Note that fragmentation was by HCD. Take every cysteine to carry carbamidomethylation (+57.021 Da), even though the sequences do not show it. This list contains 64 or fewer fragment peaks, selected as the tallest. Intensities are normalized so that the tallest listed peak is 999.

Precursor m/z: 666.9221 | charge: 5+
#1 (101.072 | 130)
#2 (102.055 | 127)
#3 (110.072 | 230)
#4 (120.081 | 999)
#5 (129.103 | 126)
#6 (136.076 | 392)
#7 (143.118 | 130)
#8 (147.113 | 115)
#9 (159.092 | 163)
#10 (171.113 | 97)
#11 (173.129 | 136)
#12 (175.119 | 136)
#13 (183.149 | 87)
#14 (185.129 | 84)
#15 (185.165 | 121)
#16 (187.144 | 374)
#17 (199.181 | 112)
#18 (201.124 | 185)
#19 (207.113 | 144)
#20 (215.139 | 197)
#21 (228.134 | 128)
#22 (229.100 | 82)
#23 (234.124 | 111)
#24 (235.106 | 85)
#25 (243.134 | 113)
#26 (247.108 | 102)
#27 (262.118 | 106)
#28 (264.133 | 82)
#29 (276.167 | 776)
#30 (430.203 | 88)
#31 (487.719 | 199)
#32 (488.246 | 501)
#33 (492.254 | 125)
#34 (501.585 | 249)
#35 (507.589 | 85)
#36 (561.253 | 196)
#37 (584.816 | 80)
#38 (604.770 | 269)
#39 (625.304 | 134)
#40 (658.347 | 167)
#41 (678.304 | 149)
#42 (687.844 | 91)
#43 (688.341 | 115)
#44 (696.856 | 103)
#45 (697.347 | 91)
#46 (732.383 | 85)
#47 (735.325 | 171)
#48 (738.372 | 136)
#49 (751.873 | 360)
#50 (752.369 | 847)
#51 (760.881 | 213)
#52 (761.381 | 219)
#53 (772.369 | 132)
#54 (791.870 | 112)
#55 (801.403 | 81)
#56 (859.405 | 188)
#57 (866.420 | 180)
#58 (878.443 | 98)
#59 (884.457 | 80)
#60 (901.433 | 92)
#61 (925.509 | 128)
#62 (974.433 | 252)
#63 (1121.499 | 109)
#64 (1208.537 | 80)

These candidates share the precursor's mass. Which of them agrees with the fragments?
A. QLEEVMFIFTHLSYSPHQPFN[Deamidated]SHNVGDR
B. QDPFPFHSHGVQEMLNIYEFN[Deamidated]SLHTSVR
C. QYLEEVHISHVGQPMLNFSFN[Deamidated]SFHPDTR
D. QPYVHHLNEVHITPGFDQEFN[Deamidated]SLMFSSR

Final answer: C, QYLEEVHISHVGQPMLNFSFN[Deamidated]SFHPDTR. Matched b and y ion counts: 3 for A, 1 for B, 19 for C and 3 for D.

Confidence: 0.99
Interpreted peaks: 175.12 (y1) | 276.17 (y2) | 488.25 (y4) | 625.30 (y5) | 772.37 (y6) | 859.41 (y7) | 430.20 (y7²⁺) | 974.43 (y8) | 487.72 (y8²⁺) | 1121.50 (y9) | 561.25 (y9²⁺) | 1208.54 (y10) | 604.77 (y10²⁺) | 678.30 (y11²⁺) | 735.33 (y12²⁺) | 791.87 (y13²⁺) | 696.86 (b12²⁺) | 760.88 (b13²⁺) | 507.59 (b13³⁺) | 687.84 (b12-H2O²⁺) | 688.34 (b12-NH3²⁺) | 751.87 (b13-H2O²⁺) | 752.37 (b13-NH3²⁺) | 866.42 (b15-NH3²⁺) | 101.07 (a1) | 264.13 (a2) | 173.13 (IS-CO internal) | 201.12 (IS internal) | 207.11 (FS-CO internal) | 215.14 (LE-CO internal) | 228.13 (LN internal) | 229.10 (PM internal) | 234.12 (NF-CO internal) | 235.11 (FS internal) | 243.13 (LE internal) | 262.12 (NF internal) | 102.06 (immonium E) | 110.07 (immonium H) | 120.08 (immonium F) | 136.08 (immonium Y) | 761.38 (b13²⁺+i)